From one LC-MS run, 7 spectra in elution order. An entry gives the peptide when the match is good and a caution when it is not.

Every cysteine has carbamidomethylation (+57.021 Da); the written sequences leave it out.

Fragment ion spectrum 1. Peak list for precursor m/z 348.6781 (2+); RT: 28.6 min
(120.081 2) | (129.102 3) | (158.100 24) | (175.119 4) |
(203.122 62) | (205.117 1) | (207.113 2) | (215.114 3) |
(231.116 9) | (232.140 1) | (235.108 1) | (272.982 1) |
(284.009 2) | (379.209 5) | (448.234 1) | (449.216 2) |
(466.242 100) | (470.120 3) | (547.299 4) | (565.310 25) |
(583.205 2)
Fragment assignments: 175.119 = y1 | 232.140 = y2 | 379.209 = y3 | 466.242 = y4 | 565.310 = y5 | 231.116 = b2 | 215.114 = y2-NH3 | 448.234 = y4-H2O | 449.216 = y4-NH3 | 547.299 = y5-H2O | 203.122 = a2 | 207.113 = int(SF-CO) | 235.108 = int(SF) | 120.081 = F immonium
Top hit: MVSFGR
Estimated confidence: confident, 99%
Mods: none; Calculated mass: 695.3425 Da; Residues whose order the peaks leave open: none

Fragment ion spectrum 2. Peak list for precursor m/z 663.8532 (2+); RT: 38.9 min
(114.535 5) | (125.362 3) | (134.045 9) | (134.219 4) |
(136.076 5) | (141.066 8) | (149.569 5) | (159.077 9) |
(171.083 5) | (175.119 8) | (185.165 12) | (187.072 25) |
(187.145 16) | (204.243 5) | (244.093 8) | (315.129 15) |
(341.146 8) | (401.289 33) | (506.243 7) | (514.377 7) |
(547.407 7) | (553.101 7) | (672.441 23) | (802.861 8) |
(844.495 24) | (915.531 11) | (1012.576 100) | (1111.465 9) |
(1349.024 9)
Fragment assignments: 175.119 = y1 | 401.289 = y3 | 514.377 = y4 | 672.441 = y6 | 844.495 = y8 | 915.531 = y9 | 1012.576 = y10 | 187.072 = b2 | 315.129 = b3 | 159.077 = a2 | 244.093 = int(DQ) | 341.146 = int(DQP)
Top hit: ADQPAGDSAILLR
Estimated confidence: confident, 99%
Mods: none; Calculated mass: 1325.6939 Da; Residues whose order the peaks leave open: A1-D2, G6-D7, S8-A9

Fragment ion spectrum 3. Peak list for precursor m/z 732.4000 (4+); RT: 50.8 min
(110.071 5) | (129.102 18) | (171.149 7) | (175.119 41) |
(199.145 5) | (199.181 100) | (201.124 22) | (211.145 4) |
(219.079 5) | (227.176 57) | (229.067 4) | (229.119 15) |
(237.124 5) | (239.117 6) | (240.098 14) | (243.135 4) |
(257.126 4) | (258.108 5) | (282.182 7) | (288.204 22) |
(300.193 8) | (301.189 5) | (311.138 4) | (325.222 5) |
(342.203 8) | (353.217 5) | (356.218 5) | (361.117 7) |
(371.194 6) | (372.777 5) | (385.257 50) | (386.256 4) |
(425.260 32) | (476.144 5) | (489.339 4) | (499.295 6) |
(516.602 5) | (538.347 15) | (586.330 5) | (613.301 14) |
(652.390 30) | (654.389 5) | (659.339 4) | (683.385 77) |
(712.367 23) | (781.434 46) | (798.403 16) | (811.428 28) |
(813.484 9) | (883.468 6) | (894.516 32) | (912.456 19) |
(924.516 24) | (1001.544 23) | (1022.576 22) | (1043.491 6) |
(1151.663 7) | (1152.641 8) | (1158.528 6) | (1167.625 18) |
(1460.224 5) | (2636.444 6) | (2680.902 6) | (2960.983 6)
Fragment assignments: 175.119 = y1 | 288.204 = y2 | 425.260 = y3 | 538.347 = y4 | 652.390 = y5 | 781.434 = y6 | 894.516 = y7 | 1022.576 = y8 | 227.176 = b2 | 356.218 = b3 | 654.389 = b6 | 1167.625 = b10 | 199.181 = a2 | 240.098 = int(EQ-H2O) | 243.135 = int(LE) | 258.108 = int(EQ) | 325.222 = int(VKP) | 353.217 = int(PAAL) | 371.194 = int(LEQ) | 110.071 = H immonium
Top hit: ILEQAVYHNVKPAALQQ(+0.98)QLENIHLR
Estimated confidence: possible, 40%
Not ruled out: ILEQAVYHNVKPAALQ(+0.98)QQLENIHLR (unlikely, 35%); ILEQAVYHNVKPAALQQQLENIHLR as its M+1 isotope (unlikely, 10%); ILEQAVYHN(+0.98)VKPAALQQQLENIHLR (unlikely, 10%)

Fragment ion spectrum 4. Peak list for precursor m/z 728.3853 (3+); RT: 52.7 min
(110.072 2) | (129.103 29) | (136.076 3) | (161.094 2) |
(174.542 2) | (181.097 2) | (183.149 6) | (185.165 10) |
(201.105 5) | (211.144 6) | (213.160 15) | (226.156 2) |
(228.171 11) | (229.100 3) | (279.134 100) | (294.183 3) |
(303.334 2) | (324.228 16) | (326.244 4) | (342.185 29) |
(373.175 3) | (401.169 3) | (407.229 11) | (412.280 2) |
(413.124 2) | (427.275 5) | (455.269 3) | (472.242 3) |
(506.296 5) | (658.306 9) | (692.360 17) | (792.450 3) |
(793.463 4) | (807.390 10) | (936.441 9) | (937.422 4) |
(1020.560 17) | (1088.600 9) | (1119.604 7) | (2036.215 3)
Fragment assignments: 279.134 = y2 | 407.229 = y3 | 506.296 = y4 | 692.360 = y6 | 807.390 = y7 | 936.441 = y8 | 229.100 = b2 | 342.185 = b3 | 455.269 = b4 | 792.450 = b7 | 1020.560 = b9 | 201.105 = a2 | 427.275 = a4 | 183.149 = int(PL-CO) | 211.144 = int(PL) | 226.156 = int(KP) | 228.171 = int(VK) | 324.228 = int(PLL) | 401.169 = int(N(+0.98)GEV) | 472.242 = int(DVKE) | 110.072 = H immonium | 136.076 = Y immonium
Top hit: MPLLSLHLDVKEN(+0.98)GEVKPY
Estimated confidence: confident, 99%
Mods: deamidation on N13; Calculated mass: 2182.1344 Da; Residues whose order the peaks leave open: M1-P2, S5-H7, L8-D9, V10-K11, G14-E15, P18-Y19

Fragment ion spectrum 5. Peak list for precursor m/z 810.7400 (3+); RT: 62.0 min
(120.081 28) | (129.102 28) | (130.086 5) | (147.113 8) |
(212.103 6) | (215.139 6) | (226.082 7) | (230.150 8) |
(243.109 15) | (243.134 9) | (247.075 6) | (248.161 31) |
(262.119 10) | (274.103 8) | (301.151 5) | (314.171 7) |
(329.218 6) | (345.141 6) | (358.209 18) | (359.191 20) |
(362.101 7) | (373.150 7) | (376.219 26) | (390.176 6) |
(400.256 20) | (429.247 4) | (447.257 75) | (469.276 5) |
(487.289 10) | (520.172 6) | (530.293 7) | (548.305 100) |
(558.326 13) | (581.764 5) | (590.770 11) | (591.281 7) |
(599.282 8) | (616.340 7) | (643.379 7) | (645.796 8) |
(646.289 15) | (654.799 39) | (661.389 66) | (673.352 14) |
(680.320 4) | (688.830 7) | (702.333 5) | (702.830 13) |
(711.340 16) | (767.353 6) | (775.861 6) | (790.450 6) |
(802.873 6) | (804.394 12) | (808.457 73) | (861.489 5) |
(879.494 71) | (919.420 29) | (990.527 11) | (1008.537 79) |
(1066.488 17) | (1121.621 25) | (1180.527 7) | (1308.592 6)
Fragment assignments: 147.113 = y1 | 248.161 = y2 | 376.219 = y3 | 447.257 = y4 | 548.305 = y5 | 661.389 = y6 | 808.457 = y7 | 879.494 = y8 | 1008.537 = y9 | 1121.621 = y10 | 329.218 = b3 | 400.256 = b4 | 487.289 = b5 | 558.326 = b6 | 673.352 = b7 | 804.394 = b8 | 919.420 = b9 | 1066.488 = b10 | 1180.527 = b11 | 590.770 = b11++ | 1308.592 = b12 | 654.799 = b12++ | 711.340 = b13++ | 775.861 = b14++ | 129.102 = y1-H2O | 130.086 = y1-NH3 | 230.150 = y2-H2O | 358.209 = y3-H2O | 359.191 = y3-NH3 | 429.247 = y4-H2O | 530.293 = y5-H2O | 643.379 = y6-H2O | 790.450 = y7-H2O | 861.489 = y8-H2O | 990.527 = y9-H2O | 616.340 = y11-H2O++ | 469.276 = b5-H2O | 581.764 = b11-H2O++ | 645.796 = b12-H2O++ | 646.289 = b12-NH3++ | 702.333 = b13-H2O++ | 702.830 = b13-NH3++ | 767.353 = b14-NH3++ | 802.873 = b15-NH3++ | 215.139 = int(LT) | 243.109 = int(NQ) | 243.134 = int(LE) | 247.075 = int(DM) | 262.119 = int(FN) | 274.103 = int(SAD) | 301.151 = int(TAQ) | 314.171 = int(LEA) | 345.141 = int(ASAD) | 362.101 = int(DMD) | 390.176 = int(FNQ) | 120.081 = F immonium
Top hit: KSIASADMDFNQLEAFLTAQTK as its M+1 isotope
Estimated confidence: probable, 90%
Mods: none; Calculated mass: 2428.1944 Da; Residues whose order the peaks leave open: K1-I3

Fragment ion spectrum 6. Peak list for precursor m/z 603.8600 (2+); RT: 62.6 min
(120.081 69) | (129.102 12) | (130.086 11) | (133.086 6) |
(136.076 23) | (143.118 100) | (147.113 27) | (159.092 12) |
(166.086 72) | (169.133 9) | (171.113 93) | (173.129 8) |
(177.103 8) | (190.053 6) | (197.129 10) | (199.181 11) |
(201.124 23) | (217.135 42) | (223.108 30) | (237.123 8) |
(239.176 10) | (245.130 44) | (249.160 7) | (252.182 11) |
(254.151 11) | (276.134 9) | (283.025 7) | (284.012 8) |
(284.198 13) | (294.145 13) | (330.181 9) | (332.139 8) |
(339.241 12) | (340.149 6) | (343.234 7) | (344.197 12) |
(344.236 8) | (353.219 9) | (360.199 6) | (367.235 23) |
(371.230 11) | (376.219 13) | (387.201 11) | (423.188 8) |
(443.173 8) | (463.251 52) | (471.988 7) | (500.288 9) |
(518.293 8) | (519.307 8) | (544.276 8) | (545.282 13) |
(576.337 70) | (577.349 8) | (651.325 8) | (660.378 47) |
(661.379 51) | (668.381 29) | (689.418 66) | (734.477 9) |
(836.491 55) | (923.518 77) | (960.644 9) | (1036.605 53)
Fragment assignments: 147.113 = y1 | 376.219 = y4 | 463.251 = y5 | 576.337 = y6 | 689.418 = y7 | 836.491 = y8 | 923.518 = y9 | 1036.605 = y10 | 171.113 = b2 | 284.198 = b3 | 371.230 = b4 | 518.293 = b5 | 129.102 = y1-H2O | 130.086 = y1-NH3 | 201.124 = y2-NH3 | 353.219 = b4-H2O | 500.288 = b5-H2O | 143.118 = a2 | 343.234 = a4 | 120.081 = F immonium
Top hit: AVLSFILSSAAK
Estimated confidence: confident, 99%
Mods: none; Calculated mass: 1205.7020 Da; Residues whose order the peaks leave open: A1-V2, S9-A11

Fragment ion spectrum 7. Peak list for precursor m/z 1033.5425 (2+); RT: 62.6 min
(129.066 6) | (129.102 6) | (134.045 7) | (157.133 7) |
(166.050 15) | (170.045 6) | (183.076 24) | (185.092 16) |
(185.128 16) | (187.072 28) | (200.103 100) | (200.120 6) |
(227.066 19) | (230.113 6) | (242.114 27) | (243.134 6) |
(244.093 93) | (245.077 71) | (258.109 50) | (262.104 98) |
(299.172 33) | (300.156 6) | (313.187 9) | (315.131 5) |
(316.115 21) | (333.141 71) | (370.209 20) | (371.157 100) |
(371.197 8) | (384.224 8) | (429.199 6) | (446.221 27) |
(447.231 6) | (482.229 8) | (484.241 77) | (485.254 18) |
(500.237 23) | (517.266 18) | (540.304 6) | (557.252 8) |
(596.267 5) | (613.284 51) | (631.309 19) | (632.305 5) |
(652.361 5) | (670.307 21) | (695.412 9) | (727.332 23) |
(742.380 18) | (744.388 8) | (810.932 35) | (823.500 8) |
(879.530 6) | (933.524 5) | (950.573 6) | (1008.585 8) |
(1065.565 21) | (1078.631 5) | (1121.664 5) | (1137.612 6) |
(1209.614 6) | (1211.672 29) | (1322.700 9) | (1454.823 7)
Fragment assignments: 134.045 = y1 | 262.104 = y2 | 333.141 = y3 | 446.221 = y4 | 517.266 = y5 | 631.309 = y6 | 744.388 = y7 | 1211.672 = y12 | 185.092 = b2 | 242.114 = b3 | 371.157 = b4 | 484.241 = b5 | 613.284 = b6 | 670.307 = b7 | 727.332 = b8 | 1065.565 = b11 | 1209.614 = b13 | 1322.700 = b14 | 810.932 = b17++ | 244.093 = y2-H2O | 245.077 = y2-NH3 | 315.131 = y3-H2O | 316.115 = y3-NH3 | 429.199 = y4-NH3 | 500.237 = y5-NH3 | 129.066 = int(AG) | 157.133 = int(AL-CO) | 185.128 = int(AL) | 187.072 = int(GE) | 200.103 = int(AQ) | 243.134 = int(EL) | 258.109 = int(AGE) | 299.172 = int(LNA) | 300.156 = int(GEL) | 313.187 = int(LAQ) | 370.209 = int(NALA) | 384.224 = int(ALAQ)
Top hit: (+42.01)-AAGELEGGKPLSGLLNALAQD
Estimated confidence: confident, 99%
Mods: acetylation on the N-terminus; Calculated mass: 2065.0691 Da; Residues whose order the peaks leave open: A1-A2, P10-L11, S12-G13

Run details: The sample comes from Homo sapiens. Ions fragmented via HCD.